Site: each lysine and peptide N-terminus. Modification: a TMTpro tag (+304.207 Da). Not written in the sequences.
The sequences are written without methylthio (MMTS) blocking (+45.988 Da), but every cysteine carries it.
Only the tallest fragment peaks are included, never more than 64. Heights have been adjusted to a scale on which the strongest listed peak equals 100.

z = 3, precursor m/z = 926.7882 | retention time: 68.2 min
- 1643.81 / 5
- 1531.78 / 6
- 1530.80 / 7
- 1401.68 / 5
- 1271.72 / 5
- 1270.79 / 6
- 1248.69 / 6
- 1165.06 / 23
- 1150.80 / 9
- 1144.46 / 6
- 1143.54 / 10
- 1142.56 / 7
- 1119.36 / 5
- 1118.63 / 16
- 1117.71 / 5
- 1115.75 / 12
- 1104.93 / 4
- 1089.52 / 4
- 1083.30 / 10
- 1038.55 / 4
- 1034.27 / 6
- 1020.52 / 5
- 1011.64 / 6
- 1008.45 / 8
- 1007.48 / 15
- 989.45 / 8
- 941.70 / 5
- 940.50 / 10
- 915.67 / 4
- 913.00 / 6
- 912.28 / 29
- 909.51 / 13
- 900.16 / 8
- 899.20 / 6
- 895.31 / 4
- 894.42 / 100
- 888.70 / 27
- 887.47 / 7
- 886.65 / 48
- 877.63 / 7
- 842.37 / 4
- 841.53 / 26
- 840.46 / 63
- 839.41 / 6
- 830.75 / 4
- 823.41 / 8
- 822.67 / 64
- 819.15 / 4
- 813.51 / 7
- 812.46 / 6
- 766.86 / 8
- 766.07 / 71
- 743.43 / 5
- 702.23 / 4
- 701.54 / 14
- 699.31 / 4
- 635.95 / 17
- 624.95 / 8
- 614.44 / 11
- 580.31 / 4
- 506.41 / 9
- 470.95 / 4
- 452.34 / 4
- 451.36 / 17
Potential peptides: {"HQELQAMQMELQS[+79.9663]PEYK": 0.99}
Calculated monoisotopic mass: 2777.3415 Da
Mass error: +0.5 ppm
Cleavages seen: 15 of 16
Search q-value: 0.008
Protein's organism: Homo sapiens
Measured neutral mass: 2777.343 Da
What each peak is: parent-H3PO4 3+ = 894.42, b10 2+ = 766.07, b11 2+ = 822.67, y4 = 840.46, b12 2+ = 886.65, y4 isotope = 841.53, b8 2+ = 635.95, y1 = 451.36, y5 = 1007.48, b9 2+ = 701.54, y5-H3PO4 = 909.51, b16-H3PO4 2+ = 1115.75, y2 = 614.44, b5 = 940.50, b15 2+ = 1083.30, b6 2+ = 506.41, y5-H2O = 989.45, y5 isotope = 1008.45, y4-NH3 = 823.41, y7 2+ = 624.95, b10 = 1530.80, b7 = 1142.56, b11-H2O 2+ = 813.51, b4 = 812.46, b6 = 1011.64, b8 = 1270.79, b10 isotope = 1531.78, b15-H3PO4 2+ = 1034.27, y7 = 1248.69, b8 isotope = 1271.72, b11 = 1643.81, y3 = 743.43, b9 = 1401.68, b5 isotope = 941.70, b5 2+ = 470.95, y1 isotope = 452.34, b3 = 699.31, y15 2+ = 1104.93, y10 2+ = 819.15

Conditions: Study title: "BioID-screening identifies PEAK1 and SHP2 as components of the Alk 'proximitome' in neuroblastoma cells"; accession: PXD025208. Organism of origin: Homo sapiens. The study used BioID proximity labelling to identify proteins near the receptor tyrosine kinase ALK in neuroblastoma cells. Cells expressing inducible ALK-BirA* fusions were stimulated with ALKAL ligands with or without the ALK inhibitor lorlatinib. Biotinylated proteins were pulled down and quantified by TMT multiplexing. The sample: strain: neuroblastoma cell line expressing inducible ALK-BirA*; material: cells; extract: streptavidin pull-down of biotinylated proteins. The proteins underwent trypsin digestion. Mass spectrometer: Orbitrap Fusion Lumos. Fragmentation method: CID. Fragment masses are of low resolution, good to about 0.5 m/z.